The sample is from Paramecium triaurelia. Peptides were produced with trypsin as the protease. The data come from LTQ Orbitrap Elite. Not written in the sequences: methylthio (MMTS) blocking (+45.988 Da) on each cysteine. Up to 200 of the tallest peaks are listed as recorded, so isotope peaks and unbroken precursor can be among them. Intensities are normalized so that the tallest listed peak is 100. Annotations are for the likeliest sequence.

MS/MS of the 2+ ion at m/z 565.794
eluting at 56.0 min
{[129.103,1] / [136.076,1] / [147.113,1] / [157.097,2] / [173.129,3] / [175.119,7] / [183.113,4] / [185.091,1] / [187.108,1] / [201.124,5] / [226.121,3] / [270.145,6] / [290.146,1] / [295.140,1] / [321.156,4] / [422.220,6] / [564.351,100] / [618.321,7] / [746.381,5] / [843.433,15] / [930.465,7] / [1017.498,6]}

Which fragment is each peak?
ion	m/z
y1 +R	175.119
y2 +D	290.146
y5 +TNL	618.321
y6 +Q	746.381
y7 +P	843.433
y7 2+	422.220
y8 +S	930.465
y9 +S	1017.498
b2 +LS	201.124
b2-H2O	183.113
b3-H2O	270.145
a2	173.129
internal SP-CO	157.097
internal SP	185.091
internal PQ	226.121

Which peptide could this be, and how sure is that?
- LSSPQTNLDR [almost certain]

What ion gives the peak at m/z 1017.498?
The signal at m/z 1017.498 is annotated y9: the last 9 residues (SSPQTNLDR), charge 1+.

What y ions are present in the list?
y1, y2, y5, y6, y7, y8 and y9.

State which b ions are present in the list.
b2.